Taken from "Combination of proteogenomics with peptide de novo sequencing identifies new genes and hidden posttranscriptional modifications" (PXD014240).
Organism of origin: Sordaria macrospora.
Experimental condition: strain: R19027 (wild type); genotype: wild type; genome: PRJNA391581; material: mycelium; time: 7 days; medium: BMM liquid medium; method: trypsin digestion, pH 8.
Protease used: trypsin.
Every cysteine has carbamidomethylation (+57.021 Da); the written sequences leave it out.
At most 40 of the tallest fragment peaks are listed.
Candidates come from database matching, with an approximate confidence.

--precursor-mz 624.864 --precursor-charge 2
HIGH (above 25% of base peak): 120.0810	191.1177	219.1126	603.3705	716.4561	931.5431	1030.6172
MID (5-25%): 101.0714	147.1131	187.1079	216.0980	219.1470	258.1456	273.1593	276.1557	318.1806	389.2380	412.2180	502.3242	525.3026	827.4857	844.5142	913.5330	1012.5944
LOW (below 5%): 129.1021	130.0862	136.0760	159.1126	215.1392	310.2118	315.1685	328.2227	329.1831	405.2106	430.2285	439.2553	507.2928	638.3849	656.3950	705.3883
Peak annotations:
- immonium Q, 101.0714
- immonium F, 120.0810
- y1-H2O, 129.1021
- y1-NH3, 130.0862
- y1, 147.1131
- int. VS-CO, 159.1126
- int. VS, 187.1079
- a2, 191.1177
- int. LT, 215.1392
- int. SQ, 216.0980
- b2, 219.1126
- y2-H2O, 258.1456
- y2, 276.1557
- int. LTL-H2O, 310.2118
- int. VSQ, 315.1685
- b3, 318.1806
- int. LTL, 328.2227
- int. SQL, 329.1831
- y3, 389.2380
- b4, 405.2106
- int. SQLT, 430.2285
- y4, 502.3242
- y9-NH3^2, 507.2928
- y5, 603.3705
- y6, 716.4561
- y7-NH3, 827.4857
- y7, 844.5142
- y8-H2O, 913.5330
- y8, 931.5431
- y9-H2O, 1012.5944
- y9, 1030.6172
Plausible peptides:
- AFVSQLTLLEK (99%)
Mods: none
Molecular formula: C58H97N13O17
Matched intensity: 93%
Protein's organism: Sordaria macrospora
Order not shown by the fragments: A1-F2